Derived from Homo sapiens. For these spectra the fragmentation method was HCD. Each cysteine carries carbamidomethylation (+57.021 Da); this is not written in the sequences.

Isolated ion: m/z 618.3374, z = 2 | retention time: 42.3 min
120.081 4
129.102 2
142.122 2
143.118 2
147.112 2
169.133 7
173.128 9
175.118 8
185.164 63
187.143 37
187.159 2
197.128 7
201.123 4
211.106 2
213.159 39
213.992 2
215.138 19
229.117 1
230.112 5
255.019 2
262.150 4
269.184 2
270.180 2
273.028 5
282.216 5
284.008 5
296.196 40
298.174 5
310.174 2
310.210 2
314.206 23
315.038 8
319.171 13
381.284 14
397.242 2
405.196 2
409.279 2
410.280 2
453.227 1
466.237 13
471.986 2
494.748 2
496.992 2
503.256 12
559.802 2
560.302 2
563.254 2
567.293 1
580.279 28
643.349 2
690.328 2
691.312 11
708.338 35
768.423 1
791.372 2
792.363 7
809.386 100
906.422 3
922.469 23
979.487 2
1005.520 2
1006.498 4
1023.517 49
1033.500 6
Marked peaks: y1 = 175.118, y2 = 262.150, y3 = 319.171, y4 = 466.237, y5 = 580.279, y6 = 708.338, y7 = 809.386, y7 2+ = 405.196, y8 = 922.469, y9 = 1023.517, b2 = 213.159, b3 = 314.206, y5-NH3 = 563.254, y6-H2O = 690.328, y6-NH3 = 691.312, y7-H2O = 791.372, y7-NH3 = 792.363, y8-NH3 2+ = 453.227, y9-NH3 = 1006.498, y9-H2O 2+ = 503.256, y10-H2O 2+ = 559.802, b3-H2O = 296.196, b4-H2O = 409.279, a2 = 185.164, internal LT-CO = 187.143, internal LT-H2O = 197.128, internal LT = 215.138, internal TQ = 230.112, immonium F = 120.081, y10-H2O 2+ M+1 = 560.302
Proposed peptide: VLTITQNFGSR (99%)
PTMs: none | Chemical formula: C54H90N16O17 | Precursor mass error: -5.4 ppm | Backbone bonds with an ion: 9 of 10 | Observed mass: 1234.660 Da | Residues whose order the peaks leave open: V1-L2